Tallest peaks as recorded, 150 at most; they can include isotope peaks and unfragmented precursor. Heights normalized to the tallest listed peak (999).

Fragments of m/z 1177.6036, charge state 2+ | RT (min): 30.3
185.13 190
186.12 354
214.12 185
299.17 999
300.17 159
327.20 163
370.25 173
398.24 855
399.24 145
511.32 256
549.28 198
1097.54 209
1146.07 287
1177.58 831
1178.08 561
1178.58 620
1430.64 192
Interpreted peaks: b(2) +AI at 185.13, b(3) +N at 299.17, b(4) +V at 398.24, b(5) +L at 511.32, a(4) at 370.25, int. GK at 186.12, int. NV at 214.12, int. INV at 327.20, b(3) iso1 at 300.17, b(4) iso1 at 399.24
Peptide: AINVLLEGNPDTHSWEM[Oxidation]VGKK
P(correct): 0.60
Alternatives: none found

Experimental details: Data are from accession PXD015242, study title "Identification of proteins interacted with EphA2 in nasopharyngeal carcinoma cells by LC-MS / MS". The sample was taken from Homo sapiens. Sample conditions: strain: 5-8F nasopharyngeal carcinoma cell line; material: cell lysate; health: nasopharyngeal carcinoma; extract: anti-EphA2 co-immunoprecipitate, SDS-PAGE in-gel tryptic digest. Enzymatic digestion was performed using trypsin. Instrument: Q Exactive; fragmentation: HCD.